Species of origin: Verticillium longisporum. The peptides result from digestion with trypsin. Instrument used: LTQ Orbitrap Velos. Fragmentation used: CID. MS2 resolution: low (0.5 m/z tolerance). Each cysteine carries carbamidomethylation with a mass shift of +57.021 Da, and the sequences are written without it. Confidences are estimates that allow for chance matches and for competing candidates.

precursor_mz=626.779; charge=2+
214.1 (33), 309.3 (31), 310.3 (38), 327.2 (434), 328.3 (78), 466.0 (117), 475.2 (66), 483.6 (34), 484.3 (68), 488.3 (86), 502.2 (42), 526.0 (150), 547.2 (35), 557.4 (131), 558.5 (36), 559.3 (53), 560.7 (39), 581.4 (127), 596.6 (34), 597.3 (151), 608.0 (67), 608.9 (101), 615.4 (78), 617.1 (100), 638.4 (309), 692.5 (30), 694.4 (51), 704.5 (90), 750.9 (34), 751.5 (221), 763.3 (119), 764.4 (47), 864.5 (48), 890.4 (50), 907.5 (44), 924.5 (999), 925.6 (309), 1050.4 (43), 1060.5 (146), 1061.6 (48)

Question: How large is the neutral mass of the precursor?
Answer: Mass (neutral) 1251.543 Da, computed as (m/z − 1.00728) × 2.

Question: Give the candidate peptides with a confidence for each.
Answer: EGDSLIYM(+15.99)ATH
Posterior probability: 99%

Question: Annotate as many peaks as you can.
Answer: 310.3 y_3-H2O | 328.3 y_3 | 475.2 y_4 | 484.3 b_5-H2O | 597.3 b_6-H2O | 615.4 b_6 | 638.4 y_5 | 751.5 y_6 | 864.5 y_7 | 907.5 b_8-H2O

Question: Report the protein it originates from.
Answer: rhamnogalacturonan endolyase (BN1708_000852, A0A0G4M7R6), residues 763 to 773; it is shared, with other genes numbering 3.

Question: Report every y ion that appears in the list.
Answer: y3, y4, y5, y6 and y7.